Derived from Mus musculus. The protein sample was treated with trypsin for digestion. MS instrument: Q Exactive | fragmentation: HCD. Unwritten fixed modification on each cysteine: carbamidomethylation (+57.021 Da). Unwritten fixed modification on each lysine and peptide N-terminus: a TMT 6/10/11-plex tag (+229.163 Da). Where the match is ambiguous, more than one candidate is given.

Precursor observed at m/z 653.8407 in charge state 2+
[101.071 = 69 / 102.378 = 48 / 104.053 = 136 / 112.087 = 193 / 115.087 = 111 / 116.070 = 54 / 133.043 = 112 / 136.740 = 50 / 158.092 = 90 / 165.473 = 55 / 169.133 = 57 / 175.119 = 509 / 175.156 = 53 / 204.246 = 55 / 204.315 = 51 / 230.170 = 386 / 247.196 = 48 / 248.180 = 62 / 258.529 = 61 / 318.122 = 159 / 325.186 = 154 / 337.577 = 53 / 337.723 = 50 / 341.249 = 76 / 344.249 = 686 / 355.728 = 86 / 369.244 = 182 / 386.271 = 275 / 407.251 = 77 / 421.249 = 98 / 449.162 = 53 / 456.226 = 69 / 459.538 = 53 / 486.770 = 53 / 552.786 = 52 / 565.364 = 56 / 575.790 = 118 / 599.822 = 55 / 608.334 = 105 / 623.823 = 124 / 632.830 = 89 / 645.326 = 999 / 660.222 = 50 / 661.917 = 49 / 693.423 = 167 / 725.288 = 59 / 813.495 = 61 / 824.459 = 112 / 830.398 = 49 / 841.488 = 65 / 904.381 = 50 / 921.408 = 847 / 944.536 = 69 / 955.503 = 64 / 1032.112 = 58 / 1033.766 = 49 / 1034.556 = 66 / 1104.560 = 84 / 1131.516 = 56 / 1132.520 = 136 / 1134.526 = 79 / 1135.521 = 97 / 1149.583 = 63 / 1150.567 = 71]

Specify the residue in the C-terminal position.
Arginine, R.

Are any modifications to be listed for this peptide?
None to report.

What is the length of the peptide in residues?
The peptide is 8 residues long.

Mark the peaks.
175.119: y(1)+ | 725.288: y(5)+ | 921.408: y(7)+ | 386.271: b(1)+ | 355.728: b(4)++ | 841.488: b(5)+ | 421.249: b(5)++ | 486.770: b(6)++ | 158.092: y(1)-NH3+ | 318.122: y(2)-NH3+ | 449.162: y(3)-NH3+ | 904.381: y(7)-NH3+ | 565.364: b(3)-NH3+ | 693.423: b(4)-NH3+ | 824.459: b(5)-NH3+ | 955.503: b(6)-NH3+ | 813.495: a(5)+ | 645.326: precursor-NH3++ | 325.186: internal PVQ | 456.226: internal PVQM | 101.071: imm Q | 104.053: imm M | 112.087: imm R-NH3 | 133.043: imm C(cam) | 230.170: intact tag

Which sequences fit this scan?
RPVQMMCR
Certainty: 0.99

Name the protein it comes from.
Leukocyte elastase inhibitor (Serpinb9, O08797), residues 193 to 200.